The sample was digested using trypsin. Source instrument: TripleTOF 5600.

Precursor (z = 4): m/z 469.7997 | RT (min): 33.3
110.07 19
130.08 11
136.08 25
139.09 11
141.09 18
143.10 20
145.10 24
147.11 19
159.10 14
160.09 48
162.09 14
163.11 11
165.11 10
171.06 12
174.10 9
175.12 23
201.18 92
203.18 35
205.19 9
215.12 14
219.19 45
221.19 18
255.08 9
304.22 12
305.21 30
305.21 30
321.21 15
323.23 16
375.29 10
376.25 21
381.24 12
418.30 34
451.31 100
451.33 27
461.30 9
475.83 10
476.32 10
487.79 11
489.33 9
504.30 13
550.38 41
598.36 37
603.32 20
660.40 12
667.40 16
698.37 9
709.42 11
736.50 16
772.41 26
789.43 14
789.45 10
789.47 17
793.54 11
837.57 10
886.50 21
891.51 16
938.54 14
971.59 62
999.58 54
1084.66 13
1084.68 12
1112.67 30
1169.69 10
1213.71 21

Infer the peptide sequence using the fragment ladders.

The precursor ion (m/z 469.7997, charge 4+) has a neutral mass of 1875.170 Da.

In the b series, reading runs from the N-terminus and begins at a proton (1.007):
b1 376.25: +375.24 = A with the terminal +304.21
b2 504.30: +128.05 = Q
b3 660.40: +156.10 = R
b4 789.45: +129.05 = E
b5 886.50: +97.05 = P
b6 999.58: +113.08 = L/I
b7 1112.67: +113.09 = L/I
b8 1213.71: +101.04 = T
Last b -> MH+ - H2O (whole peptide): 644.46 = a stretch of undetermined residues

Sequence with mass gaps: (itraq8)-AQREPLLT(644.46 Da). Any L could be I.

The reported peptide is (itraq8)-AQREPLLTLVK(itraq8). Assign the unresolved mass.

- LVK(itraq8): calculated 644.453, observed 644.46
Calculated mass 1875.177 Da; observed 1875.170 Da.

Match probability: 99%
Labelled peaks:
451.31: y1+
971.59: a6+
999.58: b6+
550.38: y2+
598.36: b8-H2O++
305.21: intact tag
1112.67: b7+
772.41: b4-NH3+
886.50: b5+
1213.71: b8+
376.25: b1+
504.30: b2+
660.40: b3+
476.32: a2+
789.45: b4+